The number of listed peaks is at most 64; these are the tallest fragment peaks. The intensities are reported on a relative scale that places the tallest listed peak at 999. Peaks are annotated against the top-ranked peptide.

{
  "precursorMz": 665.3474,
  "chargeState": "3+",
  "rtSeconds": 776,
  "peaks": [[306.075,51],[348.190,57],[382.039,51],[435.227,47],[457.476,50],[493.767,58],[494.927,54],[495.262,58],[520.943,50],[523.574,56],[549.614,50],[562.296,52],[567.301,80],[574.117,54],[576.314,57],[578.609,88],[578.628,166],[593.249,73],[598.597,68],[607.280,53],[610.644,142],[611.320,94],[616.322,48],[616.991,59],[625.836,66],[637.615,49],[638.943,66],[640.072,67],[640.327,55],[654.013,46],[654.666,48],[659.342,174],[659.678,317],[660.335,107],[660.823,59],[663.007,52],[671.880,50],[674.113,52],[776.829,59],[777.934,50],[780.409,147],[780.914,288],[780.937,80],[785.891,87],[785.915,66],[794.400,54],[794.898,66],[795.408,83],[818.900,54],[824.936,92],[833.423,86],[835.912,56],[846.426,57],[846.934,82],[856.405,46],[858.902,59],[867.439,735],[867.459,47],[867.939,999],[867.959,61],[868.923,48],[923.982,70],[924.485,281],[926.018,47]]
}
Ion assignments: 780.409: y(14)++; 867.439: y(16)++; 578.628: y(16)+++; 923.982: y(17)++; 616.322: y(17)+++; 348.190: b(3); 435.227: b(4); 924.485: b(17)++; 659.342: precursor-H2O+++; 659.678: precursor-NH3+++; 867.939: y(16)++ 13C
Putative peptide: FLSSPEHVNRPINGNGKQ
Reliability: 0.90
PTMs: none | Chemical formula: C86H136N28O27 | Mass error: +3.7 ppm | Backbone bonds with an ion: 5 of 17 | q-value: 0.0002 | Neutral mass: 1993.020 Da

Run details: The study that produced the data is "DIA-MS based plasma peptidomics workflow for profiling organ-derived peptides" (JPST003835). Taxonomy: Mus musculus. Recorded for this sample: material: liver; extract: endogenous peptide extract. No protease was used to prepare these peptides. The measurements were made on timsTOF HT.